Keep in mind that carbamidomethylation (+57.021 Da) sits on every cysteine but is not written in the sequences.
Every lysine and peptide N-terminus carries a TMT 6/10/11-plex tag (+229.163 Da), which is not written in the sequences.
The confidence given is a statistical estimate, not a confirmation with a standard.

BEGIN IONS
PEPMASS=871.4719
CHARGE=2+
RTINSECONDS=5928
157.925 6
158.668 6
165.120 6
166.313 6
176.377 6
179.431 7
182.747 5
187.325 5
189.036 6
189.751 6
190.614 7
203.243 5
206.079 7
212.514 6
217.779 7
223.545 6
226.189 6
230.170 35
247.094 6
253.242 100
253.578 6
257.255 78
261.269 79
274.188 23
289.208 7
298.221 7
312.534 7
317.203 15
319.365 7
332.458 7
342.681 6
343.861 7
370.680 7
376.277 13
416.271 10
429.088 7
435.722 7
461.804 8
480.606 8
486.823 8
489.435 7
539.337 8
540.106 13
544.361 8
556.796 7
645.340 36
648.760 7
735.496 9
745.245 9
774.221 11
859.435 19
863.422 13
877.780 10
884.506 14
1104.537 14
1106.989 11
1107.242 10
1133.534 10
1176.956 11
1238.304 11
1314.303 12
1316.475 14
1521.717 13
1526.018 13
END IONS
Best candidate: SVNDVDGTSVYK 0.90
Formula: C70[13C]8H126N16[15N]2O26; Monoisotopic mass: 1740.9300 Da; Mass error: -0.4 ppm; Share of listed intensity explained: 18%; Backbone bonds with an ion: 7 of 11; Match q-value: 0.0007; Protein: Prenylcysteine oxidase / farnesylcysteine lyase (MGAL_10B029304, A0A8B6ET55); Protein positions: 376-387; Protein's organism: Mytilus galloprovincialis; Order not fixed by the main ion series: N3-D4, V5-D6, G7-S9
Fragment ions: 230.170 is whole tag; 289.208 is a1; 317.203 is b1; 376.277 is y1; 416.271 is b2; 539.337 is y2; 645.340 is b4; 859.435 is b6; 1104.537 is b9

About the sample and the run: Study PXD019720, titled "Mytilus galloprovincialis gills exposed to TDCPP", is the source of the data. The sample analysed here came from Mytilus galloprovincialis. Sample details: run type: fraction series; material: gills; mixed conditions: control, solvent control (acetone) and TDCPP 10 µg/L at 7 and 28 days; extract: high pH reversed-phase peptide fraction; fraction: fraction 3. Digestion: trypsin. Spectra from LTQ Orbitrap Elite.